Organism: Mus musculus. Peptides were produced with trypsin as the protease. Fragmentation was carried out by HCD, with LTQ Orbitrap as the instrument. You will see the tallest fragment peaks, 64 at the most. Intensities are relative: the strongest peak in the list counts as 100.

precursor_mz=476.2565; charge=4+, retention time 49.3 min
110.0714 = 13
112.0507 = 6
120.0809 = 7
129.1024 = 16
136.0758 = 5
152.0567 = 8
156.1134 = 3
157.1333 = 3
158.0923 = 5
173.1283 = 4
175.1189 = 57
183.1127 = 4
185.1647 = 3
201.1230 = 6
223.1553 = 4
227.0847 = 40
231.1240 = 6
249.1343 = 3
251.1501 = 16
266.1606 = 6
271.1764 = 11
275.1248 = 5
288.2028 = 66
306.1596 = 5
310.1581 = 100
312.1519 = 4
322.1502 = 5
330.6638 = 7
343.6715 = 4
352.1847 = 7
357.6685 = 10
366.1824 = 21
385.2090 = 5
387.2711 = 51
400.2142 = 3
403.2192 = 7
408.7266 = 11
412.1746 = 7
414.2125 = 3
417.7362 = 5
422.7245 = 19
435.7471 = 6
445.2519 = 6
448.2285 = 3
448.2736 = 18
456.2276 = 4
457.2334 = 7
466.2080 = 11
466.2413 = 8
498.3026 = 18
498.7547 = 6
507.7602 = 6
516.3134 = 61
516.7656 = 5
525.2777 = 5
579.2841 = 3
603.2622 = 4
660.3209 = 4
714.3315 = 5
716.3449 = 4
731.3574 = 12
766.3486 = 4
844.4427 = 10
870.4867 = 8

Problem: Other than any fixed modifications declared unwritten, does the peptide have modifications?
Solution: Yes. Mods: biotinylation on K10.

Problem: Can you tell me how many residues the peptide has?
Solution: Length: 14 residues.

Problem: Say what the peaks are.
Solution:
- y2, 288.2028
- y4, 516.3134
- y1, 175.1189
- y3, 387.2711
- b6++, 366.1824
- b7++, 422.7245
- y4-H2O, 498.3026
- immonium H, 110.0714
- b6, 731.3574
- y2-NH3, 271.1764
- b7, 844.4427
- b6-NH3++, 357.6685
- y5, 870.4867
- b8++, 466.2413
- b3, 403.2192
- b8-H2O++, 457.2334
- b5++, 330.6638
- b9-H2O++, 507.7602
- y5++, 435.7471
- internal LS, 201.1230
- b2, 266.1606
- b6-NH3, 714.3315
- b3-H2O, 385.2090
- y1-NH3, 158.0923
- b9++, 516.7656
- internal HH, 275.1248
- b5-NH3++, 322.1502
- internal LS-CO, 173.1283
- internal LS-H2O, 183.1127
- b5, 660.3209
- internal TK[Biotin], 456.2276
- b7-NH3++, 414.2125
- b2-NH3, 249.1343

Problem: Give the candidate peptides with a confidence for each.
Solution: KHHQEALSTK[Biotin]EVIR
Reliability: probable

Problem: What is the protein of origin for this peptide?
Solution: Myb-binding protein 1A (Mybbp1a, Q7TPV4), residues 1288 to 1301.

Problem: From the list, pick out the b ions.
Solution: b2, b3, b5, b6, b7, b8 and b9.

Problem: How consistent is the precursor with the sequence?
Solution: A theoretical m/z of 476.2558 puts the error at +1.4 ppm.

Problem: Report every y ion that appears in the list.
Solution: y1, y2, y3, y4 and y5.